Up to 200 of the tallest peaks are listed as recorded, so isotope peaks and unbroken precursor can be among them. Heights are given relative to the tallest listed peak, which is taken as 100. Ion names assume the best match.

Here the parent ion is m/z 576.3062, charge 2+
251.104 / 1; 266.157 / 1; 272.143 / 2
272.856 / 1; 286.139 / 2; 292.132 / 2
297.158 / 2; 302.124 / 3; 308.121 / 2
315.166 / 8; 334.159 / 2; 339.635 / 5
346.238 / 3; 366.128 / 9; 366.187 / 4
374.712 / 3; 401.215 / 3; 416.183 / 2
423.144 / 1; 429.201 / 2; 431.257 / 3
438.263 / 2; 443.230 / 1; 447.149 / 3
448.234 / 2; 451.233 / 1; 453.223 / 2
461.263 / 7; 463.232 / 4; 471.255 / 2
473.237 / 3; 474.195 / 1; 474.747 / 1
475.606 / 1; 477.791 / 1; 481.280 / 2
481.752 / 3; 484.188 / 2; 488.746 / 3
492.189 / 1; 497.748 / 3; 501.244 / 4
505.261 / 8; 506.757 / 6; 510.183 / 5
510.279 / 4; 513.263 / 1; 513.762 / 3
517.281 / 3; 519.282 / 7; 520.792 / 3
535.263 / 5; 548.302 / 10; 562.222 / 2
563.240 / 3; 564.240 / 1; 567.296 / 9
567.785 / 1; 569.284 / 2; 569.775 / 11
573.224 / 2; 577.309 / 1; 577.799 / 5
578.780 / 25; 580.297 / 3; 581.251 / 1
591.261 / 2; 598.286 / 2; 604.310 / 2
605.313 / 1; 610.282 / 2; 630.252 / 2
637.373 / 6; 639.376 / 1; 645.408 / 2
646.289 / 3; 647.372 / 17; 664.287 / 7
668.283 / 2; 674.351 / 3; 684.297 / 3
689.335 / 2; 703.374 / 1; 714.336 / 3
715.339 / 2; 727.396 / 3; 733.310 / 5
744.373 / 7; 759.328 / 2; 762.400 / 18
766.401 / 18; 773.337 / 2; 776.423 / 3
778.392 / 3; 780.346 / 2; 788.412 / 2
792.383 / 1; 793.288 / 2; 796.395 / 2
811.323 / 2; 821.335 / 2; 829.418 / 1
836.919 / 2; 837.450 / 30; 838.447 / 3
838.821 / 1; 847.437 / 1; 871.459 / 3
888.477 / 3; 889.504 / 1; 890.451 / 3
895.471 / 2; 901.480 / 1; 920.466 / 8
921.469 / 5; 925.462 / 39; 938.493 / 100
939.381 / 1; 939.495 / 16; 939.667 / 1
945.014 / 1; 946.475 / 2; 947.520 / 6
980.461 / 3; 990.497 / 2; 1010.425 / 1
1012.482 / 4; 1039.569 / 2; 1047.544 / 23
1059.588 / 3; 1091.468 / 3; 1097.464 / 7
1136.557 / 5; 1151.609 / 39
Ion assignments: b3-H2O = 297.158, b3 = 315.166, y3 = 438.263, y9-H2O^2 = 510.279, y9^2 = 519.282, precursor-H2O^2 = 567.296, precursor-NH3^2 = 567.785, y5 = 637.373, b7 = 714.336, b7 isotope = 715.339, y6 = 766.401, y7 = 837.450, y7 isotope = 838.447, y8-H2O = 920.466, y8-H2O isotope = 921.469, y8 = 938.493, y8 isotope = 939.495, precursor = 1151.609
Matches: {"NVTAEQAYKK": "near certain, 99%"}
Molecular formula: C50H82N14O17
Precursor error: -0.3 ppm
Cleavages seen: 6 of 9
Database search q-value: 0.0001
Organism: Flavobacterium johnsoniae
Residues the ladder does not order: Q6-A7, Y8-K10

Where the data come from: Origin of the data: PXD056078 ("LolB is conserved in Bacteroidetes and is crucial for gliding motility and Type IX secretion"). Species sampled: Flavobacterium johnsoniae. Proteolytic enzyme: trypsin. Source instrument: timsTOF Pro.